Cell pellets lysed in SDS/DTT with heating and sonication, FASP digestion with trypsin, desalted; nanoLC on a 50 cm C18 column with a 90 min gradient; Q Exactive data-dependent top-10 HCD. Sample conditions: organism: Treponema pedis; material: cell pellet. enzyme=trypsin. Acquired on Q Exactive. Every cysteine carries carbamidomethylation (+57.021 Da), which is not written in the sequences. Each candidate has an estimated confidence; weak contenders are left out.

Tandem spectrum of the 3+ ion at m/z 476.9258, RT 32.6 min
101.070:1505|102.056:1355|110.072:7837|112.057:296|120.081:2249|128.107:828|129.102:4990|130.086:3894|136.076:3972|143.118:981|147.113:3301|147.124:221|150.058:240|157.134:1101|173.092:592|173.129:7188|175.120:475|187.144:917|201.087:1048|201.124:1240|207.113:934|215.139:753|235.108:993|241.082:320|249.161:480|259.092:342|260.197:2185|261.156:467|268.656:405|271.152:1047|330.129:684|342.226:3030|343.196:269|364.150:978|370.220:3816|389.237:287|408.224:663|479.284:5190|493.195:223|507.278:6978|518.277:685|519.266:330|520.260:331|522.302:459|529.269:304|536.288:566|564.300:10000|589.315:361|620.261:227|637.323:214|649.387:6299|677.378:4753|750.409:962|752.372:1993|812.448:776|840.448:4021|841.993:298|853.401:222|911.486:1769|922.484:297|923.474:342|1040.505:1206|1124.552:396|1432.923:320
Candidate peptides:
1) RNVHGIYAEELK (confidence 0.99)
Elemental formula: C63H101N19O19
Intensity explained: 76%
Cleavages seen: 10 of 11
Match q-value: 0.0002
Source protein: Glycine reductase complex protein GrdD (grdD, S5ZS10)
Position in protein: 280-291
Precursor neutral mass: 1427.756 Da
Residues the ladder does not order: R1-N2
Peaks accounted for:
147.113,y1
260.197,y2
389.237,y3
518.277,y4
589.315,y5
752.372,y6
922.484,y8
271.152,b2
370.220,b3
507.278,b4
564.300,b5
677.378,b6
840.448,b7
911.486,b8
129.102,y1-H2O
130.086,y1-NH3
342.226,a3
479.284,a4
649.387,a6
812.448,a7
173.092,int AE-CO
201.087,int AE
207.113,int YA-CO
235.108,int YA
241.082,int EE-H2O
259.092,int EE
330.129,int AEE
364.150,int YAE
493.195,int YAEE
102.056,immonium E
110.072,immonium H
136.076,immonium Y